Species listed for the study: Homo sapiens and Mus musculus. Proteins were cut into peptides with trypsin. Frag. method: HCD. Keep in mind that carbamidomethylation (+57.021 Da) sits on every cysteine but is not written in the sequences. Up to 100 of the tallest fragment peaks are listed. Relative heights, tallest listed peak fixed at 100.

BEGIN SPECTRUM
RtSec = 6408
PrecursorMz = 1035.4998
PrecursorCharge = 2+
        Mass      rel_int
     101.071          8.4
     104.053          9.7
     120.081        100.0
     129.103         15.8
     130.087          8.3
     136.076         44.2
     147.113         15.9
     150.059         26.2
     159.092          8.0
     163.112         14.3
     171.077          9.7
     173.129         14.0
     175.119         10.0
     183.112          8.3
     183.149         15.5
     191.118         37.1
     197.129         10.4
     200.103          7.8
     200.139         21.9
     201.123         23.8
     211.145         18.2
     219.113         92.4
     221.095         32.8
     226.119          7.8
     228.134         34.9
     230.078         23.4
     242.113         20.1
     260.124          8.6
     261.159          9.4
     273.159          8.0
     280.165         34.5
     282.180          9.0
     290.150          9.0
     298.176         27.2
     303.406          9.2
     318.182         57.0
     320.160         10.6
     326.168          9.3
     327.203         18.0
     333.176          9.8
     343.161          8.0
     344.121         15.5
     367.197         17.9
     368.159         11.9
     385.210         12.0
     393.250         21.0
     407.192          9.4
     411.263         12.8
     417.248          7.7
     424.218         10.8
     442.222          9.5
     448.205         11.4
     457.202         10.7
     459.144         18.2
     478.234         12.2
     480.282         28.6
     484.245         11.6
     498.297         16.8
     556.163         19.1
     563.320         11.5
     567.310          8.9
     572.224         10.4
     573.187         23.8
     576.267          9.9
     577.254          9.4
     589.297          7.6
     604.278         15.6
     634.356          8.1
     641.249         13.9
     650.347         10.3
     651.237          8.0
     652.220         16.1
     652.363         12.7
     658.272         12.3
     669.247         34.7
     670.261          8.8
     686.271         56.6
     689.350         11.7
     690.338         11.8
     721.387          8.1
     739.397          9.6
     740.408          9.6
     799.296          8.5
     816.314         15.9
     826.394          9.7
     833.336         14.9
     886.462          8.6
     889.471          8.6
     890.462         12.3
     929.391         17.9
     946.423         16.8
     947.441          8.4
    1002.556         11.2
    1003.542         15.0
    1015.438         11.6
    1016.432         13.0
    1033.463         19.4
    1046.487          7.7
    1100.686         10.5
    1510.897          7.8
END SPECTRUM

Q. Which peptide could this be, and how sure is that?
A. NDNDNIFLSPLSISTAFAM
Chance of being right: 0.99

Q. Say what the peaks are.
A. 120.081 imm F | 686.271 b6 | 669.247 b6-NH3 | 280.165 LSP-H2O internal | 221.095 y2 | 298.176 LSP internal | 150.059 y1 | 573.187 b5 | 230.078 b2 | 242.113 STA-H2O internal | 1033.463 b9 | 556.163 b5-NH3 | 459.144 b4 | 929.391 b8-NH3 | 946.423 b8 | 816.314 b7-NH3 | 344.121 b3 | 833.336 b7 | 1016.432 b9-NH3 | 385.210 SPLS internal | 368.159 y3 | 1015.438 b9-H2O | 457.202 NDNI internal | 320.160 TAF internal | 104.053 imm M | 407.192 STAF internal | 290.150 AFA internal | 260.124 STA internal | 343.161 DNI internal